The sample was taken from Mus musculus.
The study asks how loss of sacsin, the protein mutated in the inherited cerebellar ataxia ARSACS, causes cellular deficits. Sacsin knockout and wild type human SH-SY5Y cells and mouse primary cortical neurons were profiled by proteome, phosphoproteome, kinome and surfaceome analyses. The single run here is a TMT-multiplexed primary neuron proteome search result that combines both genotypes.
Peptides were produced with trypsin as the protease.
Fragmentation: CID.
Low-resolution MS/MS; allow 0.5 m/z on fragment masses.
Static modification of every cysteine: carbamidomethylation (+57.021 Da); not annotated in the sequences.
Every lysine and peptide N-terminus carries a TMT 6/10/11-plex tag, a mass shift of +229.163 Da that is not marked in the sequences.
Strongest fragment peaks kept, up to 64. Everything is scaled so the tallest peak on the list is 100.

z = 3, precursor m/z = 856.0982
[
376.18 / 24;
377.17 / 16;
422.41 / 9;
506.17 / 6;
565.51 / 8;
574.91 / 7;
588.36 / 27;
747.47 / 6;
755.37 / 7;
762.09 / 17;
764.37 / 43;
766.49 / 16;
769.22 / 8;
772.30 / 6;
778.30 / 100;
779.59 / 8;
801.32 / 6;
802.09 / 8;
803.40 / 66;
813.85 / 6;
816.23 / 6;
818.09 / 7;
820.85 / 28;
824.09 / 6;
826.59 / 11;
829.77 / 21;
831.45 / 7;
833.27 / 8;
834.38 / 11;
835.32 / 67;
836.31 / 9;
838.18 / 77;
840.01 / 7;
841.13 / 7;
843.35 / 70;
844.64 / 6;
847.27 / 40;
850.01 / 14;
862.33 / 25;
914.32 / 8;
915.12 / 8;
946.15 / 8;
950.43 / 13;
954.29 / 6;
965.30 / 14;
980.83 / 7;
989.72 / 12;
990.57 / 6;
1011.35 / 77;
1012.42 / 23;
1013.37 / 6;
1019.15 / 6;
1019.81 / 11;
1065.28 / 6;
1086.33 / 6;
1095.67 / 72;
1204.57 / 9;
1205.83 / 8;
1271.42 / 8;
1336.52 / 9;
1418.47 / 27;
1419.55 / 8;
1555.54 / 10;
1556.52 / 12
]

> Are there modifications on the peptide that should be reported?
Modifications to report: none.

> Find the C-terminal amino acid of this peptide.
K = lysine.

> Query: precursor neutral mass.
Applying (m/z − 1.00728) × 3 yields 2565.273 Da.

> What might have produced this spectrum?
FPFGSSCTGTFHPAPSAPDK
Chance of being right: 0.99
Alternative assignments: -

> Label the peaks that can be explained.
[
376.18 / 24 [y1];
377.17 / 16 [n/a];
422.41 / 9 [y6++];
506.17 / 6 [y8++];
565.51 / 8 [n/a];
574.91 / 7 [y9++];
588.36 / 27 [y3];
747.47 / 6 [n/a];
755.37 / 7 [n/a];
762.09 / 17 [n/a];
764.37 / 43 [n/a];
766.49 / 16 [n/a];
769.22 / 8 [n/a];
772.30 / 6 [n/a];
778.30 / 100 [b12++ or y13++];
779.59 / 8 [n/a];
801.32 / 6 [n/a];
802.09 / 8 [n/a];
803.40 / 66 [n/a];
813.85 / 6 [n/a];
816.23 / 6 [n/a];
818.09 / 7 [n/a];
820.85 / 28 [n/a];
824.09 / 6 [n/a];
826.59 / 11 [n/a];
829.77 / 21 [n/a];
831.45 / 7 [n/a];
833.27 / 8 [n/a];
834.38 / 11 [b6-H2O];
835.32 / 67 [n/a];
836.31 / 9 [n/a];
838.18 / 77 [n/a];
840.01 / 7 [n/a];
841.13 / 7 [n/a];
843.35 / 70 [y6];
844.64 / 6 [n/a];
847.27 / 40 [n/a];
850.01 / 14 [parent-H2O+++];
862.33 / 25 [b14++];
914.32 / 8 [y7];
915.12 / 8 [n/a];
946.15 / 8 [n/a];
950.43 / 13 [n/a];
954.29 / 6 [b16++];
965.30 / 14 [n/a];
980.83 / 7 [n/a];
989.72 / 12 [b17++];
990.57 / 6 [n/a];
1011.35 / 77 [y8];
1012.42 / 23 [n/a];
1013.37 / 6 [n/a];
1019.15 / 6 [n/a];
1019.81 / 11 [n/a];
1065.28 / 6 [n/a];
1086.33 / 6 [n/a];
1095.67 / 72 [y19++];
1204.57 / 9 [n/a];
1205.83 / 8 [n/a];
1271.42 / 8 [b10];
1336.52 / 9 [n/a];
1418.47 / 27 [b11];
1419.55 / 8 [b11 isotope];
1555.54 / 10 [b12];
1556.52 / 12 [b12 isotope]
]

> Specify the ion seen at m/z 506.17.
m/z 506.17 is due to y8++, that is, the last 8 residues (PAPSAPDK), charge 2+.